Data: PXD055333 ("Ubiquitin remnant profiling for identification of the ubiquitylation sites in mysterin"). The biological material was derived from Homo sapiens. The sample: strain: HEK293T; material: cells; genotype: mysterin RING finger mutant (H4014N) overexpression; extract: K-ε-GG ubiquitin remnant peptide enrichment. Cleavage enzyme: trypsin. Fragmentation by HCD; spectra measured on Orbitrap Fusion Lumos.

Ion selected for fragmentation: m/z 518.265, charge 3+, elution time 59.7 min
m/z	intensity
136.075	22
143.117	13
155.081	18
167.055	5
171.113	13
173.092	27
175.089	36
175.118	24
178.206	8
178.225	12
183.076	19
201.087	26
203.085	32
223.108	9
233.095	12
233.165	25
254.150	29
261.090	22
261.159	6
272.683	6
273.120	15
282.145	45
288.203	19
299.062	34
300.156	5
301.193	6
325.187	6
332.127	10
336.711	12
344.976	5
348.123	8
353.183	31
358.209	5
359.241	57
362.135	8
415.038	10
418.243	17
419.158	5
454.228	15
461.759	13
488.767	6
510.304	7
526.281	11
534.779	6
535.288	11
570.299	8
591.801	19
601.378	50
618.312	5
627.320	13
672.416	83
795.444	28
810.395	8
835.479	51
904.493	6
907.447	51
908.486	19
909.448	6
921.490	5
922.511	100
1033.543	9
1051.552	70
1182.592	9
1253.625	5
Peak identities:
y_1+: 175.118
y_2+: 288.203
y_3+: 359.241
y_4+: 601.378
y_4++: 301.193
y_5+: 672.416
y_5++: 336.711
y_6+: 835.479
y_6++: 418.243
y_7+: 922.511
y_7++: 461.759
y_8+: 1051.552
y_8++: 526.281
y_9+: 1182.592
y_9++: 591.801
y_10+: 1253.625
y_10++: 627.320
b_2+: 201.087
b_3+: 300.156
y_7-H2O+: 904.493
y_8-H2O+: 1033.543
y_10-H2O++: 618.312
b_2-H2O+: 183.076
b_3-H2O+: 282.145
b_4-H2O+: 353.183
a_2+: 173.092
int. AV-CO: 143.117
int. AV: 171.113
int. AM-CO: 175.089
int. AM: 203.085
int. ME-CO: 233.095
int. ME: 261.090
int. AME: 332.127
int. MES: 348.123
int. AMES: 419.158
Y immonium: 136.075
Sequence: EAVAMESYAK[+114.0429]ALR
Certainty: firm, 99%
Elemental formula: C66H109N19O22S
Monoisotopic mass: 1551.7715 Da
Bond coverage: 11 of 12
Source protein: T-complex protein 1 subunit beta (CCT2, P78371)
Location: 432-444
Species: Homo sapiens
Residues the ladder does not order: E1-A2